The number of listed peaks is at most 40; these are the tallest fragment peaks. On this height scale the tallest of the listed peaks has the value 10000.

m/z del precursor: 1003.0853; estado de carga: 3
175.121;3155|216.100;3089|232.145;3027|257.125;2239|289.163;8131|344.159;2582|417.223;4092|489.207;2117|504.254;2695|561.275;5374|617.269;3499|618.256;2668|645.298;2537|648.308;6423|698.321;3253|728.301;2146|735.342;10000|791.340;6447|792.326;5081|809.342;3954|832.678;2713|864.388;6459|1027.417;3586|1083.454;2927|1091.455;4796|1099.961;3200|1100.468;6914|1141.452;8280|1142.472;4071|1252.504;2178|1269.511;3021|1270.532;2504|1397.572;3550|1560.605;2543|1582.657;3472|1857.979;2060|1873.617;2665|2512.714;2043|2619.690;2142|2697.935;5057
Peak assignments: [(175.121, "y1"), (232.145, "y2"), (289.163, "y3"), (417.223, "y4"), (504.254, "y5"), (561.275, "y6"), (648.308, "y7"), (735.342, "y8"), (864.388, "y9"), (1027.417, "y10"), (1141.452, "y11"), (1269.511, "y12"), (1397.572, "y13"), (1582.657, "y15"), (1099.961, "y20++"), (216.100, "b2"), (809.342, "b7"), (1252.504, "y12-NH3"), (1091.455, "y20-NH3++"), (791.340, "b7-H2O"), (792.326, "b7-NH3"), (257.125, "internal QQ"), (344.159, "internal SQQ"), (617.269, "internal PYNNQ"), (1100.468, "y20++ isotope")]
Assignment: QSSYSQQPYNNQGQQQNM[+31.9898]ESSGSQGGR
P(correct): 0.90
Lower-ranked matches: n/a
Modified residues: dioxidation on M18; Calculated mass: 3006.2394 Da; Error: -1.8 ppm; Intensity explained: 74%; Backbone bonds with an ion: 16 of 26; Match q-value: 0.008; Protein: TATA-binding protein-associated factor 2N (TAF15, Q92804); Position in protein: 75-101; Species: Homo sapiens

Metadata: Biological source: Homo sapiens. Protease for the digest: trypsin. Acquisition details: instrument Q Exactive HF, fragmentation HCD.